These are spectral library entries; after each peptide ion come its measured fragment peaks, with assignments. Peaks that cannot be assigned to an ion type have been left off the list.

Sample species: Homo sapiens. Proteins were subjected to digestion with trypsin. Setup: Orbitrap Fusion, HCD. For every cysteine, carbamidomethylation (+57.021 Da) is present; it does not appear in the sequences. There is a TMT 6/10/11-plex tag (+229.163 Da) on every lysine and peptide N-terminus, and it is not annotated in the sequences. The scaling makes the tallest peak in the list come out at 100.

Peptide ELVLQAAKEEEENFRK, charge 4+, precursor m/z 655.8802
101.071 8 imm(Q)
120.081 18 imm(F)
230.170 100 cleaved tag
331.218 6 a1
359.213 15 b1
376.276 49 y1
388.735 6 y4-NH3^2
397.247 32 y4^2
461.770 41 y5^2
472.297 14 b2
515.351 9 y2-NH3
526.289 22 y6^2
571.364 41 b3
579.990 8 y10^3
590.813 8 y7^2
603.671 6 y11^3
651.377 8 p-H2O^4
651.626 29 p-NH3^4
651.874 33 p-NH3^4 13C
652.120 23 p-NH3^4 13C2
662.412 9 y3-NH3
684.053 8 y13^3
684.448 28 b4
717.072 16 y14^3
720.948 14 b9^2
754.771 21 y15^3
776.462 7 y4-NH3
785.467 26 b10^2
812.511 10 b5
833.961 6 y9^2
849.988 36 b11^2
869.477 14 y10^2
896.487 8 y11-NH3^2
904.999 17 y11^2
905.505 24 y5-NH3
914.509 26 b12^2
963.011 7 b13-NH3^2
963.514 15 b13-NH3^2 13C
969.028 6 y12^2
1025.567 9 y13^2
Confidence: 99%

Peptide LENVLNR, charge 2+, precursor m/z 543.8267
102.055 8 imm(E)
112.087 9 imm(R-NH3)
158.092 12 y1-NH3
175.119 66 y1
230.170 73 cleaved tag
272.135 27 y2-NH3
289.162 7 y2
315.259 15 a1
343.254 24 b1
385.220 10 y3-NH3
402.245 7 y3
472.297 26 b2
501.316 6 y4
534.822 23 p-H2O^2
535.316 56 p-NH3^2
586.340 65 b3
598.331 6 y5-NH3
615.358 32 y5
657.414 25 a4
685.409 100 b4
744.401 37 y6
798.494 52 b5
884.543 8 a6
912.539 37 b6
Confidence: 99%

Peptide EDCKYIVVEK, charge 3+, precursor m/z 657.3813
230.170 59 cleaved tag
331.218 3 a1
359.213 12 b1
376.276 36 y1
474.240 55 b2
496.268 20 b4^2
505.319 37 y2
577.800 63 b5^2
604.387 60 y3
634.342 100 b6^2
651.379 16 p-H2O^3
668.933 9 y7^2
683.876 78 b7^2
703.456 73 y4
733.410 29 b8^2
748.950 60 y8^2
797.934 30 b9^2
806.463 23 y9^2
816.541 26 y5
979.602 15 y6
1154.592 4 b5
1267.667 6 b6
1366.746 5 b7
1465.808 4 b8
Confidence: 99%

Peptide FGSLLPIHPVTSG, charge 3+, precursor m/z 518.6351
110.071 27 imm(H)
120.081 2 imm(F)
145.061 2 y2-H2O
161.092 2 internal-TS-CO
163.071 16 y2
169.134 5 internal-PV-CO
183.149 3 internal-LP-CO
189.087 5 internal-TS
197.128 5 internal-PV
211.145 1 internal-LP
230.170 4 cleaved tag
235.119 5 internal-HP
246.108 1 y3-H2O
251.150 2 internal-IH
264.119 6 y3
280.166 3 internal-PVT-H2O
298.176 4 internal-PVT
334.187 2 internal-HPV
348.203 28 internal-PIH
377.238 3 b1
385.208 2 internal-PVTS
404.221 1 y8^2
434.260 5 b2
435.235 1 internal-HPVT
442.230 2 y5-H2O
445.255 2 internal-PIHP
460.240 13 y5
461.287 1 internal-LPIH
493.298 7 a3
503.282 11 b3-H2O
521.292 62 b3
544.324 8 internal-PIHPV
547.831 6 b8^2
579.289 8 y6-H2O
596.359 2 b9^2
597.300 8 y6
606.382 31 a4
616.368 8 b4-H2O
634.376 100 b4
645.372 5 internal-PIHPVT
645.894 2 b10^2
687.411 3 b11-H2O^2
710.381 1 y7
719.466 4 a5
747.461 26 b5
789.429 1 y8-H2O
807.437 29 y8
844.516 2 b6
920.520 1 y9
929.603 2 a7
957.598 14 b7
1066.666 1 a8
1094.658 3 b8
Confidence: 99%

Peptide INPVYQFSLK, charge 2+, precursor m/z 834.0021
120.080 4 imm(F)
136.076 11 imm(Y)
169.133 3 internal-PV-CO
197.128 4 internal-PV
212.103 5 internal-NP
230.170 100 cleaved tag
311.171 4 internal-NPV
315.259 37 a1
343.254 57 b1
360.191 3 internal-PVY
376.275 54 y1
429.302 12 a2
457.297 85 b2
488.250 5 internal-PVYQ
489.359 16 y2
554.351 11 b3
576.392 33 y3
605.858 3 y8^2
625.424 16 a4
635.320 3 internal-PVYQF
653.419 33 b4
662.877 4 y9^2
723.461 39 y4
788.486 7 a5
816.484 25 b5
824.997 10 p-H2O^2
825.489 33 p-NH3^2
851.520 32 y5
916.541 6 a6
944.542 26 b6
1014.583 61 y6
1063.609 3 a7
1091.612 13 b7
1113.651 10 y7
1160.628 4 b8-H2O
1178.639 12 b8
1210.703 81 y8
1263.734 3 a9
1273.712 5 b9-H2O
1291.723 8 b9
1307.730 7 y9-NH3
1324.746 58 y9
Confidence: 99%